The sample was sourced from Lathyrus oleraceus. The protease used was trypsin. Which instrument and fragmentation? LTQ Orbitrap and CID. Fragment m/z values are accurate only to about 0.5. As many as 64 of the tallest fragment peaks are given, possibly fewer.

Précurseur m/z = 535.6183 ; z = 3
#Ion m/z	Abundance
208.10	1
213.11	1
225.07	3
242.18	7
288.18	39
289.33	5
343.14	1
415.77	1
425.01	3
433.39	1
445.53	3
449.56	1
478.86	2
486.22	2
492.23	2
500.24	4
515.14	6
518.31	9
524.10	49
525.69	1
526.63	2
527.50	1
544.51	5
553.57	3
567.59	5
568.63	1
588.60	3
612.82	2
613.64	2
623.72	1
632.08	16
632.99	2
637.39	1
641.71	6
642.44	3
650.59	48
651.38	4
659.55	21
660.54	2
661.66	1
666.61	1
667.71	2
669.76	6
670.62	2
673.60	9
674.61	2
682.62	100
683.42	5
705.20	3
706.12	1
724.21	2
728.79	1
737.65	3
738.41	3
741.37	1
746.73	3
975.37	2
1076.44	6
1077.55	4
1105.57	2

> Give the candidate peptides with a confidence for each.
LQTSFGSDRIPDLR - 0.99

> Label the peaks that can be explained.
225.07 [b2-NH3], 242.18 [b2], 288.18 [y2], 500.24 [y4], 553.57 [b10²⁺], 588.60 [y10²⁺], 632.08 [y11²⁺], 650.59 [b12-H2O²⁺], 659.55 [b12²⁺], 673.60 [y12-H2O²⁺], 682.62 [y12²⁺]

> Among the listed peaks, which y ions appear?
y2, y4, y10, y11 and y12.

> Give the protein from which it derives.
Translin-1 (KIW84_051820, A0A9D5AE82, Pisum sativum), residues 812 to 825 (not unique: other genes encoding it, 2).